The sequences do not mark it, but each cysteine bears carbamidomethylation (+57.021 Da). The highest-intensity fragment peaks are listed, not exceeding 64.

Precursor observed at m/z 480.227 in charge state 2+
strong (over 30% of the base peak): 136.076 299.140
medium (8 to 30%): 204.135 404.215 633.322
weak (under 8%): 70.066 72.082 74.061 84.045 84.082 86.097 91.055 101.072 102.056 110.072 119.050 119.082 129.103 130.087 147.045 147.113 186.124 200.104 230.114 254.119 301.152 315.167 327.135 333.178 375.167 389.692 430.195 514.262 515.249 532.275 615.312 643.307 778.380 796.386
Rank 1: YYTQAEGK
Confidence: firm, 99%
Next best: none close
Formula: C43H62N10O15
Calculated monoisotopic mass: 958.4396 Da
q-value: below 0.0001
Taxon: Gibberella zeae
Order not shown by the fragments: none
Peak labels: 74.061 = imm T | 84.045 = imm E-H2O | 84.082 = imm K-NH3 | 101.072 = imm Q | 102.056 = imm E | 129.103 = y1-H2O+ | 130.087 = y1-NH3+ | 136.076 = imm Y | 147.113 = y1+ | 186.124 = y2-H2O+ | 200.104 = int QA | 204.135 = y2+ | 230.114 = int TQ | 299.140 = a2+ | 301.152 = int TQA | 315.167 = y3-H2O+ | 327.135 = b2+ | 333.178 = y3+ | 389.692 = y7-H2O++ | 404.215 = y4+ | 430.195 = int TQAE | 514.262 = y5-H2O+ | 515.249 = y5-NH3+ | 532.275 = y5+ | 615.312 = y6-H2O+ | 633.322 = y6+ | 778.380 = y7-H2O+ | 796.386 = y7+

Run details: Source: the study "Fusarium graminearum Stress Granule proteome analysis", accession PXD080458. The sample analysed here came from Fusarium graminearum. Cleavage enzyme: trypsin. The mass spectrometer used for acquisition was Q Exactive.